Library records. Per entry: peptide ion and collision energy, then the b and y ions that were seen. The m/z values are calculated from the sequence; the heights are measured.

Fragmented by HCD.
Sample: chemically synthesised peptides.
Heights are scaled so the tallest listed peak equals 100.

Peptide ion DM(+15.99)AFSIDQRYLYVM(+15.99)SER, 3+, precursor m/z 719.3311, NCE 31
pic 175.119 intensité 10 (y1)
pic 263.070 intensité 80 (b2)
pic 334.107 intensité 50 (b3)
pic 391.194 intensité 3 (y3)
pic 481.175 intensité 5 (b4)
pic 538.229 intensité 5 (y4)
pic 568.207 intensité 1 (b5)
pic 616.808 intensité 3 (y9^2+)
pic 637.297 intensité 6 (y5)
pic 680.838 intensité 70 (y10^2+)
pic 738.351 intensité 19 (y11^2+)
pic 794.893 intensité 14 (y12^2+)
pic 800.361 intensité 10 (y6)
pic 838.409 intensité 83 (y13^2+)
pic 911.943 intensité 71 (y14^2+)
pic 913.445 intensité 3 (y7)
pic 947.462 intensité 100 (y15^2+)
pic 1076.508 intensité 4 (y8)
pic 1356.625 intensité 1 (b11)

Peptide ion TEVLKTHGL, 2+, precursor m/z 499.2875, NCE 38
pic 132.102 intensité 4 (y1)
pic 189.123 intensité 7 (y2)
pic 231.098 intensité 100 (b2)
pic 278.166 intensité 1 (y5^2+)
pic 326.182 intensité 58 (y3)
pic 330.166 intensité 13 (b3)
pic 334.708 intensité 5 (y6^2+)
pic 384.242 intensité 5 (y7^2+)
pic 427.230 intensité 32 (y4)
pic 443.250 intensité 2 (b4)
pic 448.764 intensité 2 (y8^2+)
pic 555.325 intensité 33 (y5)
pic 571.345 intensité 1 (b5)
pic 668.409 intensité 31 (y6)
pic 672.393 intensité 2 (b6)
pic 767.477 intensité 18 (y7)
pic 896.520 intensité 2 (y8)

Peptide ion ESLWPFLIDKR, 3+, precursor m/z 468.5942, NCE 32
pic 175.119 intensité 15 (y1)
pic 217.082 intensité 5 (b2)
pic 303.214 intensité 88 (y2)
pic 322.708 intensité 4 (y5^2+)
pic 330.166 intensité 2 (b3)
pic 396.242 intensité 11 (y6^2+)
pic 418.241 intensité 14 (y3)
pic 444.769 intensité 100 (y7^2+)
pic 531.325 intensité 28 (y4)
pic 537.808 intensité 13 (y8^2+)
pic 613.298 intensité 1 (b5)
pic 644.409 intensité 66 (y5)
pic 791.477 intensité 43 (y6)
pic 888.530 intensité 30 (y7)

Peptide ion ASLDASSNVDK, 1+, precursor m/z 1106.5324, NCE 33
pic 147.113 intensité 8 (y1)
pic 159.076 intensité 14 (b2)
pic 262.140 intensité 45 (y2)
pic 272.160 intensité 5 (b3)
pic 361.208 intensité 29 (y3)
pic 387.187 intensité 64 (b4)
pic 458.225 intensité 53 (b5)
pic 475.251 intensité 74 (y4)
pic 545.257 intensité 34 (b6)
pic 562.283 intensité 100 (y5)
pic 632.289 intensité 21 (b7)
pic 649.315 intensité 91 (y6)
pic 720.352 intensité 93 (y7)
pic 746.332 intensité 28 (b8)
pic 835.379 intensité 31 (y8)
pic 845.400 intensité 43 (b9)
pic 948.463 intensité 16 (y9)
pic 960.427 intensité 11 (b10)
pic 1035.495 intensité 12 (y10)

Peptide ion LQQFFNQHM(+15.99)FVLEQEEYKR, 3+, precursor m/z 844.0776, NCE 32
pic 175.119 intensité 32 (y1)
pic 242.150 intensité 100 (b2)
pic 303.214 intensité 4 (y2)
pic 370.208 intensité 33 (b3)
pic 466.277 intensité 12 (y3)
pic 517.277 intensité 6 (b4)
pic 595.320 intensité 13 (y4)
pic 724.362 intensité 18 (y5)
pic 744.364 intensité 6 (y11^2+)
pic 852.421 intensité 27 (y6)
pic 933.944 intensité 6 (y14^2+)
pic 981.464 intensité 26 (y7)
pic 1007.478 intensité 10 (y15^2+)
pic 1081.012 intensité 6 (y16^2+)
pic 1094.548 intensité 50 (y8)
pic 1193.616 intensité 18 (y9)
pic 1340.684 intensité 14 (y10)

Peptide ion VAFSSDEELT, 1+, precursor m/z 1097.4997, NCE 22
pic 318.181 intensité 2 (b3)
pic 405.213 intensité 3 (b4)
pic 491.235 intensité 1 (y4)
pic 492.245 intensité 3 (b5)
pic 606.262 intensité 2 (y5)
pic 607.272 intensité 17 (b6)
pic 693.294 intensité 6 (y6)
pic 736.315 intensité 26 (b7)
pic 780.326 intensité 10 (y7)
pic 865.357 intensité 91 (b8)
pic 927.394 intensité 15 (y8)
pic 978.441 intensité 100 (b9)
pic 998.431 intensité 1 (y9)

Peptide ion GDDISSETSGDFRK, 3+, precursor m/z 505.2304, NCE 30
pic 147.113 intensité 24 (y1)
pic 173.056 intensité 11 (b2)
pic 225.645 intensité 8 (y3^2+)
pic 283.158 intensité 3 (y4^2+)
pic 288.083 intensité 22 (b3)
pic 303.214 intensité 5 (y2)
pic 311.669 intensité 8 (y5^2+)
pic 355.185 intensité 16 (y6^2+)
pic 401.167 intensité 8 (b4)
pic 405.709 intensité 27 (y7^2+)
pic 450.282 intensité 78 (y3)
pic 470.230 intensité 11 (y8^2+)
pic 488.199 intensité 5 (b5)
pic 513.746 intensité 32 (y9^2+)
pic 557.262 intensité 73 (y10^2+)
pic 565.309 intensité 14 (y4)
pic 575.231 intensité 3 (b6)
pic 622.331 intensité 59 (y5)
pic 704.273 intensité 5 (b7)
pic 709.363 intensité 100 (y6)
pic 810.410 intensité 97 (y7)
pic 939.453 intensité 35 (y8)
pic 1026.485 intensité 27 (y9)
pic 1113.517 intensité 8 (y10)

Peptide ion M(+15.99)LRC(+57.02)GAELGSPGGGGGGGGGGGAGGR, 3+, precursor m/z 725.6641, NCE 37
pic 175.119 intensité 10 (y1)
pic 232.140 intensité 3 (y2)
pic 261.127 intensité 1 (b2)
pic 289.162 intensité 10 (y3)
pic 351.668 intensité 1 (y10^2+)
pic 353.162 intensité 4 (b6^2+)
pic 360.199 intensité 5 (y4)
pic 380.178 intensité 3 (y11^2+)
pic 408.689 intensité 2 (y12^2+)
pic 417.220 intensité 13 (y5)
pic 417.683 intensité 13 (b7^2+)
pic 437.200 intensité 2 (y13^2+)
pic 465.710 intensité 3 (y14^2+)
pic 474.242 intensité 18 (y6)
pic 494.221 intensité 4 (y15^2+)
pic 502.736 intensité 3 (b9^2+)
pic 531.263 intensité 20 (y7)
pic 542.748 intensité 100 (y16^2+)
pic 546.252 intensité 2 (b10^2+)
pic 577.258 intensité 3 (b4)
pic 586.264 intensité 4 (y17^2+)
pic 588.285 intensité 26 (y8)
pic 634.280 intensité 3 (b5)
pic 645.306 intensité 33 (y9)
pic 702.328 intensité 40 (y10)
pic 705.317 intensité 14 (b6)
pic 759.349 intensité 39 (y11)
pic 771.356 intensité 9 (y21^2+)
pic 816.371 intensité 38 (y12)
pic 834.360 intensité 59 (b7)
pic 873.392 intensité 34 (y13)
pic 930.414 intensité 47 (y14)
pic 947.444 intensité 12 (b8)
pic 957.933 intensité 1 (y24^2+)
pic 987.435 intensité 84 (y15)
pic 1004.465 intensité 15 (b9)
pic 1084.488 intensité 61 (y16)
pic 1091.497 intensité 31 (b10)
pic 1171.520 intensité 3 (y17)
pic 1228.541 intensité 8 (y18)

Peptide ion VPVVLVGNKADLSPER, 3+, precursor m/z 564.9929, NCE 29
pic 175.119 intensité 6 (y1)
pic 197.128 intensité 54 (b2)
pic 296.197 intensité 38 (b3)
pic 395.265 intensité 10 (b4)
pic 401.214 intensité 12 (y3)
pic 458.248 intensité 4 (y8^2+)
pic 488.246 intensité 16 (y4)
pic 489.311 intensité 1 (b10^2+)
pic 508.349 intensité 14 (b5)
pic 515.270 intensité 4 (y9^2+)
pic 543.781 intensité 32 (y10^2+)
pic 546.824 intensité 3 (b11^2+)
pic 593.315 intensité 47 (y11^2+)
pic 601.330 intensité 19 (y5)
pic 607.418 intensité 3 (b6)
pic 649.857 intensité 71 (y12^2+)
pic 699.391 intensité 100 (y13^2+)
pic 716.357 intensité 19 (y6)
pic 748.925 intensité 52 (y14^2+)
pic 787.394 intensité 21 (y7)
pic 797.452 intensité 36 (y15^2+)
pic 915.489 intensité 2 (y8)
pic 1029.532 intensité 2 (y9)
pic 1086.554 intensité 8 (y10)
pic 1185.622 intensité 3 (y11)
pic 1298.706 intensité 1 (y12)